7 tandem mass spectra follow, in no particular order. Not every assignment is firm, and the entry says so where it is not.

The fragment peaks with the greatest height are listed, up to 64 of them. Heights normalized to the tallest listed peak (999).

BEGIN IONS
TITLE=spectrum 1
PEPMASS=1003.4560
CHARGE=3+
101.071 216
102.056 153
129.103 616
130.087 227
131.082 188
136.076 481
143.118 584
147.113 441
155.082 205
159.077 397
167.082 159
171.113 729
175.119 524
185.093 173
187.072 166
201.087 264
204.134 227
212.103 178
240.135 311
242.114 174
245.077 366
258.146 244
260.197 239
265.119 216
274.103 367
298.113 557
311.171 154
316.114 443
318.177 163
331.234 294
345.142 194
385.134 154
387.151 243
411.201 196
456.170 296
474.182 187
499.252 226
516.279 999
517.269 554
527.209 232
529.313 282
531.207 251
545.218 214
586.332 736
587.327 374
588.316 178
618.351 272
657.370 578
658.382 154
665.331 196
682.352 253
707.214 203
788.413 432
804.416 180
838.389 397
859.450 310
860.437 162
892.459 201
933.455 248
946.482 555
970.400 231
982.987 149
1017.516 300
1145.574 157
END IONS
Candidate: NNS(+79.97)ITGLIQQPSPGSSSDQASAMAGPSAVR
Estimated probability: 50%
Not ruled out: NNSITGLIQQPS(+79.97)PGSSSDQASAMAGPSAVR (25%); NNSIT(+79.97)GLIQQPSPGSSSDQASAMAGPSAVR (15%)
Localization is not certain.
Annotation (top candidate): y1 175.119, y5 529.313, y6 586.332, y7 657.370, y8 788.413, y9 859.450, y10 946.482, y11 1017.516, y12 1145.574, y18²⁺ 838.389, b3-H3PO4 298.113, b4-H3PO4 411.201, b7-H3PO4 682.352, int. SAV-H2O 240.135, int. SPG 242.114, int. SAV 258.146, int. PGSSSD 531.207, Q immonium 101.071

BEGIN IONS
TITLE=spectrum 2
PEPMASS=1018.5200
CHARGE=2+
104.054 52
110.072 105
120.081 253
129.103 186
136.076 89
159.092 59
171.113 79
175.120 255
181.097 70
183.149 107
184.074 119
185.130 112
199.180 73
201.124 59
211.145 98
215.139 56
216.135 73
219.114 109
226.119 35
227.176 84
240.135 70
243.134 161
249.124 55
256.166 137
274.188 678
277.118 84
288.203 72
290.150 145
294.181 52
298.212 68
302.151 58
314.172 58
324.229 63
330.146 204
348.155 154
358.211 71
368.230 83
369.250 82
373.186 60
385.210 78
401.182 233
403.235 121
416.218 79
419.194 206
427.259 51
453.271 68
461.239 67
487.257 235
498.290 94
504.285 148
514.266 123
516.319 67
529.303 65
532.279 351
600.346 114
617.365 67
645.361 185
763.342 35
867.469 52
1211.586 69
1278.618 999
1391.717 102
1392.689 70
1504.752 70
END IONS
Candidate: EFAALLIPSGLVC(+57.02)FEDVR
Estimated probability: 90%
Not ruled out: nothing close
Formula: C93H146N22O27S | Cleavages seen: 8 of 17
Annotation: y1 175.120, y2 274.188, y11 1278.618, y12 1391.717, b2 277.118, b3 348.155, b4 419.194, b5 532.279, b6 645.361, b3-H2O 330.146, b4-H2O 401.182, b5-H2O 514.266, a2 249.124, a5 504.285, a6 617.365, int. GL 171.113, int. IP-CO 183.149, int. AL 185.130, int. LL-CO 199.180, int. IP 211.145, int. FA 219.114, int. LL 227.176, int. AAL 256.166, int. FAA 290.150, int. ALL 298.212, int. LIP 324.229, int. AALL 369.250, int. FAAL 403.235, F immonium 120.081

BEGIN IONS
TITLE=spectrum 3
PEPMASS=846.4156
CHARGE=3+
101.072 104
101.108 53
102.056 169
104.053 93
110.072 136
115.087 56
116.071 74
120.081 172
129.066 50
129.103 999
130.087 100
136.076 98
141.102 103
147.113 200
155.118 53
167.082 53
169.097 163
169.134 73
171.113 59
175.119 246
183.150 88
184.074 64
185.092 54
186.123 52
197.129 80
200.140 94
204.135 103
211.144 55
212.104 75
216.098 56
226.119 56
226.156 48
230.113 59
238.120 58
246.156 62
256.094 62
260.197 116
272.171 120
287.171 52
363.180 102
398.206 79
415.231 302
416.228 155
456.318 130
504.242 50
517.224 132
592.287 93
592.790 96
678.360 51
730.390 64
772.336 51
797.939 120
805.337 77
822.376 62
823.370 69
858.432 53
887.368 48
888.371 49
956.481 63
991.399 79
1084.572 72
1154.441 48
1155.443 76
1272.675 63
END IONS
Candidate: KGSEDPASLAKT(+79.97)PTTEEASTPVLK
Estimated probability: 80%
Not ruled out: nothing close
Annotation: y1 147.113, y2 260.197, y4 456.318, y12 1272.675, b2 186.123, b5 517.224, b8 772.336, b10 956.481, b11 1084.572, y1-H2O 129.103, y1-NH3 130.087, y13-H3PO4²⁺ 678.360, b2-NH3 169.097, a1 101.108, E immonium 102.056

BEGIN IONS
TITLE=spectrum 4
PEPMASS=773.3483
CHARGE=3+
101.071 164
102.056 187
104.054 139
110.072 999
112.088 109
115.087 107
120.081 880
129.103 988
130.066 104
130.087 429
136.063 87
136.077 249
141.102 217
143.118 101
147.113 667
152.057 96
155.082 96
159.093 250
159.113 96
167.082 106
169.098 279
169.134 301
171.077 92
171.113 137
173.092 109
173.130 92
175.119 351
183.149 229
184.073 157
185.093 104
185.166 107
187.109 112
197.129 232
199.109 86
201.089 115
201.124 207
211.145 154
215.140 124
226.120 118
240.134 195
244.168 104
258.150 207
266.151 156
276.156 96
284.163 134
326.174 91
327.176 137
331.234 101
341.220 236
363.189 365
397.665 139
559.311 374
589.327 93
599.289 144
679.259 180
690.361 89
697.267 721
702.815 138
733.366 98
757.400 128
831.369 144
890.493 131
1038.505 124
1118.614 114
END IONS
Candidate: RT(+79.97)STGTFFSAHNDWAPVSEK
Estimated probability: 35%
Not ruled out: RTS(+79.97)TGTFFSAHNDWAPVSEK (25%); RTSTGT(+79.97)FFSAHNDWAPVSEK (10%); RTSTGTFFS(+79.97)AHNDWAPVSEK (10%)
Localization is not certain.
Annotation (top candidate): y1 147.113, y2 276.156, y3 363.189, y5 559.311, y1-H2O 129.103, y1-NH3 130.087, y2-H2O 258.150, y2-NH3²⁺ 130.066, y3-H2O²⁺ 173.092, b3-H3PO4 327.176, b7-H3PO4 733.366, b10-H3PO4 1038.505, b13-H3PO4²⁺ 702.815, b15-H3PO4²⁺ 831.369, int. PVS-H2O 266.151, int. PVS 284.163, E immonium 102.056, H immonium 110.072, R-NH3 immonium 112.088, F immonium 120.081, W immonium 159.093

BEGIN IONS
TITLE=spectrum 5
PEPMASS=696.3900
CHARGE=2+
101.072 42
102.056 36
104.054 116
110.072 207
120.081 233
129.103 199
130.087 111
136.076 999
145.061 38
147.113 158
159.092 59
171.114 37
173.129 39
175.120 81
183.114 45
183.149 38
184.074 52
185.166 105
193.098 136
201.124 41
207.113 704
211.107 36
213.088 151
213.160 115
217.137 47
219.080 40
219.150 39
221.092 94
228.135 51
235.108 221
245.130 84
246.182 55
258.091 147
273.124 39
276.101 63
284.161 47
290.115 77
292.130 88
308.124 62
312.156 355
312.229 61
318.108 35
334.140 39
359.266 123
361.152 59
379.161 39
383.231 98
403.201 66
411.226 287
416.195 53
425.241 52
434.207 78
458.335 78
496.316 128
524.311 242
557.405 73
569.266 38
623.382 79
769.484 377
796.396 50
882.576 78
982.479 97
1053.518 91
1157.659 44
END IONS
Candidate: AYGSMIPDVVLVK
Estimated probability: 90%
Not ruled out: nothing close
Formula: C64H106N14O18S | Cleavages seen: 10 of 12
Annotation: y1 147.113, y2 246.182, y3 359.266, y4 458.335, y5 557.405, y7 769.484, y8 882.576, y11 1157.659, b2 235.108, b3 292.130, b4 379.161, y1-H2O 129.103, y1-NH3 130.087, b4-H2O 361.152, a2 207.113, int. GS 145.061, int. VL-CO 185.166, int. YG-CO 193.098, int. PD 213.088, int. VL 213.160, int. SM 219.080, int. YG 221.092, int. GSM-H2O 258.091, int. GSM 276.101, int. YGS-H2O 290.115, int. YGS 308.124, int. PDV 312.156, int. VVL 312.229, int. PDVV 411.226, int. IPDV 425.241, int. PDVVL 524.311, int. PDVVLV 623.382, M immonium 104.054, Y immonium 136.076

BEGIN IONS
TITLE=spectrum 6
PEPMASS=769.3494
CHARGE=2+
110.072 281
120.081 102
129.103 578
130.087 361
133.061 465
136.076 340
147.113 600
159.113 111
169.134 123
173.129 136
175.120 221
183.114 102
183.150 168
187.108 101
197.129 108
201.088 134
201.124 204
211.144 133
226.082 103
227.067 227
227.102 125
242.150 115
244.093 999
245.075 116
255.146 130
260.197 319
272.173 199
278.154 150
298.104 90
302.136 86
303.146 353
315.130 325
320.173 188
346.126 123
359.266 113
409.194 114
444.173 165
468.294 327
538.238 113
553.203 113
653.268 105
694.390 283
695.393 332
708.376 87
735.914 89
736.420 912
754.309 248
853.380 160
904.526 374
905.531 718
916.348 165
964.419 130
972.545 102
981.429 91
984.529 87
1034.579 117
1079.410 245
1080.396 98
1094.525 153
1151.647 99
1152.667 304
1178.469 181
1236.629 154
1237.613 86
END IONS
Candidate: DQAELQVTDEMMK
Estimated probability: 99%
Not ruled out: nothing close
Formula: C62H104N16O25S2 | Cleavages seen: 10 of 12
Annotation: y1 147.113, y2 278.154, y3 409.194, y4 538.238, y5 653.268, y6 754.309, y7 853.380, y9 1094.525, b2 244.093, b3 315.130, b4 444.173, y1-H2O 129.103, y1-NH3 130.087, y8-NH3 964.419, b2-H2O 226.082, b2-NH3 227.067, b3-NH3 298.104, int. TDE 346.126

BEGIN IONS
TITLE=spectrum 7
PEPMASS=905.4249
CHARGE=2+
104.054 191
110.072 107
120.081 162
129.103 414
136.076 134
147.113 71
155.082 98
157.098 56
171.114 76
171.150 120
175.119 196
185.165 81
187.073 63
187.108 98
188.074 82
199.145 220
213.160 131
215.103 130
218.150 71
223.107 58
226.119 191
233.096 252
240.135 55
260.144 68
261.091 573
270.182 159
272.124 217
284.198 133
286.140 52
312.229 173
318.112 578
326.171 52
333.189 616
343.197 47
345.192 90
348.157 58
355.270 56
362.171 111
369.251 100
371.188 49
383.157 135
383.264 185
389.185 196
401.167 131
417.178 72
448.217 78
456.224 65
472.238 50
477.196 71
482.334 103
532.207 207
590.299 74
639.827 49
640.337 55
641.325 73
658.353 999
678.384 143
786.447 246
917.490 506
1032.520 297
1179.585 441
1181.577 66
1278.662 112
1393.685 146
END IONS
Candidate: MEGVDVFDMKPLDASR
Estimated probability: 99%
Not ruled out: nothing close
Formula: C77H124N20O26S2 | Cleavages seen: 12 of 15
Annotation: y1 175.119, y3 333.189, y4 448.217, y6 658.353, y7 786.447, y8 917.490, y9 1032.520, y10 1179.585, y10²⁺ 590.299, y11 1278.662, y11²⁺ 639.827, y12 1393.685, b2 261.091, b3 318.112, b4 417.178, b5 532.207, y6-H2O 640.337, y6-NH3 641.325, a2 233.096, a4 389.185, int. GV-CO 129.103, int. GV 157.098, int. EG 187.073, int. VD-CO 187.108, int. VD 215.103, int. MK 260.144, int. GVD 272.124, int. EGV 286.140, int. PLD 326.171, int. DVF 362.171, int. EGVD 401.167, int. DVFD 477.196, M immonium 104.054, F immonium 120.081

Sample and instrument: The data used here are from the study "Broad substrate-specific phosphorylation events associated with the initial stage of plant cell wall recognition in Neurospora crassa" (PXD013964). Derived from Neurospora crassa. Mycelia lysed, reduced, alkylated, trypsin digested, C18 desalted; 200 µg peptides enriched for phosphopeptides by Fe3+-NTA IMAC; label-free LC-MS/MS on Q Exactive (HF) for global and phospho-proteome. The proteins underwent trypsin digestion.